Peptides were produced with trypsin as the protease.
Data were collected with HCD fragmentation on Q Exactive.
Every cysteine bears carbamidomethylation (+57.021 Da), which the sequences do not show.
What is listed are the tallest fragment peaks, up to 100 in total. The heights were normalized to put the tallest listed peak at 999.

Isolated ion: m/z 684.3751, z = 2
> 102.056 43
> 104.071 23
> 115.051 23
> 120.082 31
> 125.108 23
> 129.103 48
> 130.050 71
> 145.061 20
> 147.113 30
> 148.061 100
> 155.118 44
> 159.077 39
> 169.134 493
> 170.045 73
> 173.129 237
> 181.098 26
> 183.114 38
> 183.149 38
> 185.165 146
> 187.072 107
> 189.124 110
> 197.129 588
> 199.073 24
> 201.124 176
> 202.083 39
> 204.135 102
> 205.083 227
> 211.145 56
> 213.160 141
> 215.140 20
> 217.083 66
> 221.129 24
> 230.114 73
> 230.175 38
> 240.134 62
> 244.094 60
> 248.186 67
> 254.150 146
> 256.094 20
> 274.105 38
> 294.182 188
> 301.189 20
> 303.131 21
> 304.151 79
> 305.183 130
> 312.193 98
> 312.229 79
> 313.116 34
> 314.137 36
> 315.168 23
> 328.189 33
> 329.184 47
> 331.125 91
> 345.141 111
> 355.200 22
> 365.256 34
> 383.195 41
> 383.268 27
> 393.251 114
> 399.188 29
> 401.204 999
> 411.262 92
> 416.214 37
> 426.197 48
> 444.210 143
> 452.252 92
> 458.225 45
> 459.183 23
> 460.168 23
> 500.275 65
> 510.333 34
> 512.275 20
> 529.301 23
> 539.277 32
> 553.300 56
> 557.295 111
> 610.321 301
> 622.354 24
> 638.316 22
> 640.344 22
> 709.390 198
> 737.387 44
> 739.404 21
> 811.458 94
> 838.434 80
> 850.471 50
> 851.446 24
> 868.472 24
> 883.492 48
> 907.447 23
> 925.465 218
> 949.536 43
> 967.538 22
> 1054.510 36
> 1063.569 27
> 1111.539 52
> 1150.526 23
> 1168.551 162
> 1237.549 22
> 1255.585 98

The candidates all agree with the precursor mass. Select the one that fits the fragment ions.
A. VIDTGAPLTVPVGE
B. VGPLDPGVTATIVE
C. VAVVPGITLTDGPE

Answer: A
Matching the b and y ions to the spectrum gives 10 for A, 2 for B and 1 for C.

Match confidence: firm
Peaks accounted for: 148.061 -> y1 | 205.083 -> y2 | 304.151 -> y3 | 401.204 -> y4 | 500.275 -> y5 | 811.458 -> y8 | 213.160 -> b2 | 328.189 -> b3 | 557.295 -> b6 | 868.472 -> b9 | 130.050 -> y1-H2O | 187.072 -> y2-H2O | 383.195 -> y4-H2O | 850.471 -> b9-H2O | 949.536 -> b10-H2O | 185.165 -> a2 | 529.301 -> a6 | 230.114 -> internal TGA | 254.150 -> internal PVG | 256.094 -> internal DTG-H2O | 274.105 -> internal DTG | 294.182 -> internal PLT-H2O | 312.193 -> internal PLT | 345.141 -> internal DTGA | 411.262 -> internal PLTV | 102.056 -> E immonium